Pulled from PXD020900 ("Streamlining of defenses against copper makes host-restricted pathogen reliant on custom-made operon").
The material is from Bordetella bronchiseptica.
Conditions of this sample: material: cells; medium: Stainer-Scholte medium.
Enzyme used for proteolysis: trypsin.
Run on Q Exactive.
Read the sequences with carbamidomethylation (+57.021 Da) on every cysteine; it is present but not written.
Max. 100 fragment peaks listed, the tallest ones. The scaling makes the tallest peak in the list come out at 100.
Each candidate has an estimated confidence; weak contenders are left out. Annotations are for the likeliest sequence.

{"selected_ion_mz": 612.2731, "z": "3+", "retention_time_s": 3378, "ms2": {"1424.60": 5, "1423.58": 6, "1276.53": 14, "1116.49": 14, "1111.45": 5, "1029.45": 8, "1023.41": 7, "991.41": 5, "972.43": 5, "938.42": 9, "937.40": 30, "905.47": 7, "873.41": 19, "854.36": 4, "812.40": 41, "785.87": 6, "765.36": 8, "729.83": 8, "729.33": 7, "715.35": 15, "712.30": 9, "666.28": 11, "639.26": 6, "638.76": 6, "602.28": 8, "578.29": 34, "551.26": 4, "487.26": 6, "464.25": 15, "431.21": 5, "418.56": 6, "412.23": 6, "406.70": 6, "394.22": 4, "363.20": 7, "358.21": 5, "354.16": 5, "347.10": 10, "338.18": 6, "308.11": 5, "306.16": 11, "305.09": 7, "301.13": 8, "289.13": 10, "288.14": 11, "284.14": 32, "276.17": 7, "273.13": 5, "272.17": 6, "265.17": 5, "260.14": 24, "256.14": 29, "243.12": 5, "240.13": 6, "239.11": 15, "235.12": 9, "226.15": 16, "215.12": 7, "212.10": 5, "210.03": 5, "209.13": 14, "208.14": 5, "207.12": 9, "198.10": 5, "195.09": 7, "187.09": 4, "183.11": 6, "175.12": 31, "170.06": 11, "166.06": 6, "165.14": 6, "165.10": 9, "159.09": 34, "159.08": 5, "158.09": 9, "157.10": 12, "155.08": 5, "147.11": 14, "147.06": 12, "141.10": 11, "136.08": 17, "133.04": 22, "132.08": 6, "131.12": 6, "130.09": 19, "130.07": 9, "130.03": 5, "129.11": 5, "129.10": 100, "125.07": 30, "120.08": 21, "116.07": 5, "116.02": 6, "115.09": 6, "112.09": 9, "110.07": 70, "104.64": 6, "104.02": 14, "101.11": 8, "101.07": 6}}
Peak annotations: 175.12 = y(1) +R; 276.17 = y(2) +T; 363.20 = y(3) +S; 464.25 = y(4) +T; 578.29 = y(5) +N; 715.35 = y(6) +H; 812.40 = y(7) +P; 406.70 = y(7)++; 972.43 = y(8) +C; 1029.45 = y(9) +G; 1116.49 = y(10) +S; 1276.53 = y(11) +C; 638.76 = y(11)++; 1423.58 = y(12) +F; 712.30 = y(12)++; 226.15 = b(2) +KP; 412.23 = b(3) +W; 1023.41 = b(8); 158.09 = y(1)-NH3; 208.14 = b(2)-H2O; 209.13 = b(2)-NH3; 394.22 = b(3)-H2O; 101.11 = a(1); 305.09 = internal CSG; 431.21 = internal PWF; 110.07 = immonium H; 112.09 = immonium R-NH3; 120.08 = immonium F; 129.11 = immonium R; 133.04 = immonium C(cam); 159.09 = immonium W; 639.26 = y(11)++ isotope
Likeliest peptide: KPWFCSGCPHNTSTR
ID confidence: 0.99
PTMs: only the fixed ones
Precursor error: -3.5 ppm
Cleavages seen: 13 of 14
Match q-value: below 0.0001
Protein match: 2-oxoacid:ferredoxin/flavodoxin oxidoreductase, gamma subunit (L490_4275, A0ABR4RJK6)
Protein positions: 455-469
Observed mass: 1833.797 Da